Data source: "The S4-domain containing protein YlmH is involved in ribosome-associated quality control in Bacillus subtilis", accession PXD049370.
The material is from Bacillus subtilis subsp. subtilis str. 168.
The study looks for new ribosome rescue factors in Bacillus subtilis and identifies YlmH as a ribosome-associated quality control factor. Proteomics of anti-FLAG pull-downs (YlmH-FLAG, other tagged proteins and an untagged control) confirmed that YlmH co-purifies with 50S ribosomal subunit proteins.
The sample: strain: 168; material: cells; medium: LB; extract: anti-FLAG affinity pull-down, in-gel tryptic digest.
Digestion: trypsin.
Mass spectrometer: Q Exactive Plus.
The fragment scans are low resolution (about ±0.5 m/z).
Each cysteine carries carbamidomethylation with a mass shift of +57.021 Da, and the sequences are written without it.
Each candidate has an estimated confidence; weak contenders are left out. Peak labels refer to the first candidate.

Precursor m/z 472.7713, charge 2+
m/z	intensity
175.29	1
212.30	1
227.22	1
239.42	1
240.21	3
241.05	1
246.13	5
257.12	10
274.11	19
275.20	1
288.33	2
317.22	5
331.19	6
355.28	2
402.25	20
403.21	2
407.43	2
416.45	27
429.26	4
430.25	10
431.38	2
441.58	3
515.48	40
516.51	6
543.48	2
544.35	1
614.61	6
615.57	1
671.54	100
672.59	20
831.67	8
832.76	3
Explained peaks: {"y1": 175.29, "a2": 246.13, "b2-NH3": 257.12, "b2": 274.11, "y2": 288.33, "b3": 331.19, "y3": 402.25, "y3 isotope": 403.21, "y7++": 416.45, "b4": 430.25, "b4 isotope": 431.38, "y4": 515.48, "y4 isotope": 516.51, "b5": 543.48, "b5 isotope": 544.35, "y5": 614.61, "y5 isotope": 615.57, "y6": 671.54, "y6 isotope": 672.59, "y7": 831.67, "y7 isotope": 832.76}
Leading candidate: ICGVINLR
How sure: confident, 99%
Mods: only the fixed ones
Chemical formula: C40H73N13O11S
Theoretical neutral mass: 943.5273 Da
Explained intensity: 92%
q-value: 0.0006
Source protein: Chemotaxis protein CheW (cheW, P39802)
Location: 47-54
Species: Bacillus subtilis
Neutral mass: 943.528 Da
Peptide ends: one end was not made by the enzyme
Stretches of unproven order: none